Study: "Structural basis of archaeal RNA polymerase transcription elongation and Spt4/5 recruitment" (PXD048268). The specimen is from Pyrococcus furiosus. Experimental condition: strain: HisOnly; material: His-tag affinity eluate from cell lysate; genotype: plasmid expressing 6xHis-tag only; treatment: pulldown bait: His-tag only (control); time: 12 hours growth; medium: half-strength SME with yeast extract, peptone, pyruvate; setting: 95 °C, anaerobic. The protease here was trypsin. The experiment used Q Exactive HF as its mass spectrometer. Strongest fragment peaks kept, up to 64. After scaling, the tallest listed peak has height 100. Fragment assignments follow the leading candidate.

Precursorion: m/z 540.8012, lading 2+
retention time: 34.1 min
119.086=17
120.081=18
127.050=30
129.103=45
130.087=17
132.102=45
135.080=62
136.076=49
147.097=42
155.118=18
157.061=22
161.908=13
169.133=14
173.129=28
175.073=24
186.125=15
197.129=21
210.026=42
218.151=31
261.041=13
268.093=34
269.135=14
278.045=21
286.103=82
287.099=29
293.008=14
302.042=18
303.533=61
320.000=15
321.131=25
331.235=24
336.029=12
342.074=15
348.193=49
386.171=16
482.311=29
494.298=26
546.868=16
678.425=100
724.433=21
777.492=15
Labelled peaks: y6 = 678.43, b3-H2O = 286.10, immonium Y = 136.08, int ALY = 348.19, y1-H2O = 129.10, y2 = 218.15, y4 = 494.30, a2 = 175.07, y3 = 331.24, y1-NH3 = 130.09, y7 = 777.49
Call: DSTVALYLAK
How sure: very high
Mods: none | Mass error: +1.5 ppm | Cleavages seen: 5 of 9 | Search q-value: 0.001 | Order not fixed by the main ion series: D1-T3, A5-L6, A9-K10